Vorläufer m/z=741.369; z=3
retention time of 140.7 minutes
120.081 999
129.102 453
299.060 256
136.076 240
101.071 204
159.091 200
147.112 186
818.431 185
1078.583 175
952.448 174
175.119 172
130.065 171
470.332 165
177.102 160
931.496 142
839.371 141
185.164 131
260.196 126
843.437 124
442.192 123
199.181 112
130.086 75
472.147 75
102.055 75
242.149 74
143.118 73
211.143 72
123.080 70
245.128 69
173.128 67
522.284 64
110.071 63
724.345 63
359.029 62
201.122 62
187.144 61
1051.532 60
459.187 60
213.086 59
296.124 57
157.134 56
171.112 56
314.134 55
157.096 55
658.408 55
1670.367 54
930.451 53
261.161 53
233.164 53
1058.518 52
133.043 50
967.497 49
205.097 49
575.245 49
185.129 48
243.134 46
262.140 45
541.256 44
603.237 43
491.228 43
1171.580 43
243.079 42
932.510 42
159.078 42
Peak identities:
mz,ion
147.112,y1 +K
260.196,y2 +L
187.144,y3 2+ +L
470.332,y4 +P
658.408,y6 +TS
818.431,y7 +C[Carbamidomethyl]
1078.583,y9 +FI
603.237,b5
129.102,y1-H2O
130.086,y1-NH3
243.079,b2-H2O
472.147,b4-H2O
102.055,a1
575.245,a5
296.124,PDT-H2O internal
314.134,PDT internal
442.192,PDTQ internal
541.256,PDTQV internal
101.071,immonium Q
120.081,immonium F
133.043,immonium C(cam)
Possible sequences:
* EMNDLPDTQVFIC[Carbamidomethyl]TSPLLK at M+1 0.90
Monoisotopic mass: 2220.0806 Da; From protein: 5'(3')-deoxyribonucleotidase, cytosolic type (NT5C, Q8TCD5); Position in protein: 86-104; Organism: Homo sapiens; Observed mass: 2221.085 Da (M+1 peak); Order not shown by the fragments: E1-L5, P6-V10, F11-I12, T14-S15

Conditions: Organism of origin: Homo sapiens. Experimental condition: strain: primary erythroid progenitor (CFU-E) cells; material: whole cell lysate; clinical group: healthy donor; treatment: unstimulated, growth factor deprived; method: label-free LC-MS/MS, Q Exactive. The digest was prepared with trypsin. The technique used to fragment the peptides was HCD.